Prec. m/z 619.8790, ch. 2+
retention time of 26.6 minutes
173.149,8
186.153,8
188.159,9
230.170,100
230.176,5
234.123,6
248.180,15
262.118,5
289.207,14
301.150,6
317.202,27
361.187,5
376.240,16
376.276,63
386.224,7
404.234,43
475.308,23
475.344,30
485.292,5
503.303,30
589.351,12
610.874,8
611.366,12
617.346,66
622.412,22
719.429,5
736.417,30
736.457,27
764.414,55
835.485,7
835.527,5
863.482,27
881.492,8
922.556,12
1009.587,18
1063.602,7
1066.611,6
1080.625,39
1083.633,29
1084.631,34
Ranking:
1. (tmt)-SSVNFVK(tmt) - 0.99
Modifications: a TMT 6/10/11-plex tag on the N-terminus and a TMT 6/10/11-plex tag on K7
Theoretical neutral mass: 1237.7436 Da
Intensity explained: 78%
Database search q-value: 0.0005
Measured neutral mass: 1237.743 Da
Labelled peaks:
173.149,8 (n/a)
186.153,8 (n/a)
188.159,9 (n/a)
230.170,100 (cleaved tag)
230.176,5 (n/a)
234.123,6 (int NF-CO)
248.180,15 (n/a)
262.118,5 (int NF)
289.207,14 (a_1)
301.150,6 (int SVN)
317.202,27 (b_1)
361.187,5 (int VNF)
376.240,16 (a_2)
376.276,63 (y_1)
386.224,7 (b_2-H2O)
404.234,43 (b_2)
475.308,23 (a_3)
475.344,30 (y_2)
485.292,5 (b_3-H2O)
503.303,30 (b_3)
589.351,12 (a_4)
610.874,8 (prec-H2O^2+)
611.366,12 (prec-NH3^2+)
617.346,66 (b_4)
622.412,22 (y_3)
719.429,5 (y_4-NH3)
736.417,30 (a_5)
736.457,27 (y_4)
764.414,55 (b_5)
835.485,7 (a_6)
835.527,5 (y_5)
863.482,27 (b_6)
881.492,8 (n/a)
922.556,12 (y_6)
1009.587,18 (n/a)
1063.602,7 (n/a)
1066.611,6 (n/a)
1080.625,39 (n/a)
1083.633,29 (n/a)
1084.631,34 (n/a)

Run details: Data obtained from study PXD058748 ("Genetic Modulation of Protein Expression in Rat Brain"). The biological source of the sample is Rattus norvegicus. The sample: material: whole brain. Digestion protease: trypsin. Which instrument and fragmentation? Orbitrap Fusion and HCD.